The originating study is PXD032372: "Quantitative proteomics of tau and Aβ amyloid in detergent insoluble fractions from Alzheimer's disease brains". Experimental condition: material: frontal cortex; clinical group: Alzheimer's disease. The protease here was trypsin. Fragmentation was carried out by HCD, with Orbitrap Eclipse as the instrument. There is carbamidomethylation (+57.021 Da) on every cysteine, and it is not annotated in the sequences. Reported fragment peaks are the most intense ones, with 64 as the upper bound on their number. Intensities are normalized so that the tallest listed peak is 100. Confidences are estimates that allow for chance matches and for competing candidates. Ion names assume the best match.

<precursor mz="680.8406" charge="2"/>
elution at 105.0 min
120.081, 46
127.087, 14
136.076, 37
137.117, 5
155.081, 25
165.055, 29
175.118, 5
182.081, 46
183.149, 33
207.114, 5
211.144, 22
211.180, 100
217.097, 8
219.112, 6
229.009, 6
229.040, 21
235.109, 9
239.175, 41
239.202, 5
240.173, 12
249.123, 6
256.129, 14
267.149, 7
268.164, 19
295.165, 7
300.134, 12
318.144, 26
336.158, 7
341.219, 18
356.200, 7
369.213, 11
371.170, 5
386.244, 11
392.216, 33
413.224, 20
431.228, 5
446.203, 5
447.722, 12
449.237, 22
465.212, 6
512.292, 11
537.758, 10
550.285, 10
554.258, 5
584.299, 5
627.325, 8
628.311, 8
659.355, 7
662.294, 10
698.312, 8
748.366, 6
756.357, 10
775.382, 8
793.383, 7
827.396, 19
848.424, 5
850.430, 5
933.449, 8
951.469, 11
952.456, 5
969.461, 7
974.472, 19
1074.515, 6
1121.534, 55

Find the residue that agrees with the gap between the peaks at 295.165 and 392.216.
It works out to 97.051, which fits proline (P) (residue mass 97.053).

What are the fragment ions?
120.08: F immonium | 136.08: Y immonium | 182.08: y1 | 207.11: a2 | 217.10: b2-H2O | 235.11: b2 | 256.13: internal TGP | 268.16: internal GPL | 295.17: y2 | 318.14: b3-H2O | 336.16: b3 | 369.21: internal ITGP | 392.22: y3 | 431.23: y4-H2O | 449.24: y4 | 465.21: b4-H2O | 550.29: y5 | 554.26: b5 | 698.31: b7 | 793.38: b8-H2O | 969.46: b10

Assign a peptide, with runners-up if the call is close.
FSTFAGSITGPLY (prob. 99%)

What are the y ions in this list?
y1, y2, y3, y4 and y5.

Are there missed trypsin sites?
Zero.